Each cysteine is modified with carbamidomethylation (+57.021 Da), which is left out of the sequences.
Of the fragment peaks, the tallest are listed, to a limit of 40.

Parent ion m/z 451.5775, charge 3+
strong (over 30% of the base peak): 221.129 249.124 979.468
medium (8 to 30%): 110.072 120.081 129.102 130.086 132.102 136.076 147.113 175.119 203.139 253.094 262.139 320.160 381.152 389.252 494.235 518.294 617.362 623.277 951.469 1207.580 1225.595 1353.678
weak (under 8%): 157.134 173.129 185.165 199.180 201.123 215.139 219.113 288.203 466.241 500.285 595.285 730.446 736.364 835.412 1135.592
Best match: HDGALEIVETIR
Chance of being right: 0.99
Elemental formula: C58H97N17O20
Theoretical neutral mass: 1351.7096 Da
Precursor error: +0.8 ppm
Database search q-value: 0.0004
Observed mass: 1351.711 Da
Stretches of unproven order: H1-D2, G3-A4
Peak annotations: y4 = 518.294, b6 = 623.277, y5 = 617.362, y1 = 175.119, H immonium = 110.072, b4 = 381.152, b5 = 494.235, y3 = 389.252, b2 = 253.094, y6 = 730.446, b7 = 736.364, a5 = 466.241, y4-H2O = 500.285, y2 = 288.203, a6 = 595.285

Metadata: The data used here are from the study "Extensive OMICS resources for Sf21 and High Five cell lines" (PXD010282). The study's record names Spodoptera frugiperda and Trichoplusia ni. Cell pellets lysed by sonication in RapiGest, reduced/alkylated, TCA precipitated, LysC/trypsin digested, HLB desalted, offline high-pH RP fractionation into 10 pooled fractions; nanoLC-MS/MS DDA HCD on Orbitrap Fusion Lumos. Sample conditions: strain: Sf21; material: cells; extract: tryptic peptides, high pH reversed-phase prefractionated; method: MaxQuant Andromeda peak list, HCD FTMS. Cleavage enzyme: trypsin. Multiply charged fragments may be listed at their singly charged m/z, since the data were charge-deconvoluted.